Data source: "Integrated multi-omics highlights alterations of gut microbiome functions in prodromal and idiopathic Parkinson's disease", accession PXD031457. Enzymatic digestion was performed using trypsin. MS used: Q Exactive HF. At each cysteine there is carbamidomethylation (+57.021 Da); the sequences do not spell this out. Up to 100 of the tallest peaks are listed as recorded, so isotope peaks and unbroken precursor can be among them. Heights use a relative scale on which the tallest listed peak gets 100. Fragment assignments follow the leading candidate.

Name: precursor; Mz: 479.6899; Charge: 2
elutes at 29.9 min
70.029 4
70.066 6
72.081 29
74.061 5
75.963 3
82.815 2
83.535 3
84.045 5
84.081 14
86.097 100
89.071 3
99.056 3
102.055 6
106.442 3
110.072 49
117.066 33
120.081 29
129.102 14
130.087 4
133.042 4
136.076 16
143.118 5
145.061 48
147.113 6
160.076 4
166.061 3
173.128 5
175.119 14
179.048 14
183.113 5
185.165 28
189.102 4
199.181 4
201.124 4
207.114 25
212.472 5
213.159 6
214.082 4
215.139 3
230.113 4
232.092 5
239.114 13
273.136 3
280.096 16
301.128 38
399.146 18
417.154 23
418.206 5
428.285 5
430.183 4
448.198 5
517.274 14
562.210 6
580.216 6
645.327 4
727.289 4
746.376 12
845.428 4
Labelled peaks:
* 179.05 = y1 +C
* 280.10 = y2 +T
* 417.15 = y3 +H
* 580.22 = y4 +Y
* 727.29 = y5 +F
* 145.06 = b2 +SG
* 232.09 = b3 +S
* 399.15 = y3-H2O
* 562.21 = y4-H2O
* 214.08 = b3-H2O
* 117.07 = a2
* 448.20 = FYH internal
* 74.06 = imm T
* 110.07 = imm H
* 120.08 = imm F
* 133.04 = imm C(cam)
* 136.08 = imm Y
Ranking:
* SGSFYHTC [almost certain, 99%]
Modified residues: only the fixed ones; Calculated mass: 957.3651 Da; Mass error: +0.2 ppm; Bonds covered: 6 of 7